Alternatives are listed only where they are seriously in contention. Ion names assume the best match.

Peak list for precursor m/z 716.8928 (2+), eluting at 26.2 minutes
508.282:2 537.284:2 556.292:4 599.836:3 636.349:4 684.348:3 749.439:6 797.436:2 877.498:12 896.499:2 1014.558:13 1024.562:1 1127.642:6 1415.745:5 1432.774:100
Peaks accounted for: 1432.774 = prec, 1014.558 = y(8), 877.498 = y(7), 1127.642 = y(9), 749.439 = y(6), 636.349 = y(5), 556.292 = b(5), 599.836 = y(10)^2+, 684.348 = b(6), 797.436 = b(7), 896.499 = b(8), 537.284 = y(4), 1024.562 = b(9)
Candidate: SFALHQIVQYAR, 99%
Formula: C66H101N19O17
Calculated monoisotopic mass: 1431.7623 Da
Precursor error: +6.1 ppm
Explained intensity: 95%
Backbone bonds with an ion: 8 of 11
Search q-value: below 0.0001

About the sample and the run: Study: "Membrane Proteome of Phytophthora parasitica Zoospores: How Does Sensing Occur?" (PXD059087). This one is from Phytophthora nicotianae. Sample details: material: zoospore flagella membrane fraction; time: zoospore stage; medium: V8 liquid medium, then 2% water agar for 7 days, zoospores released in water; extract: membrane-enriched (Mem-PER), SDS-PAGE gel band in-gel tryptic digest. Proteolytic enzyme: trypsin. Acquisition instrument: timsTOF Pro.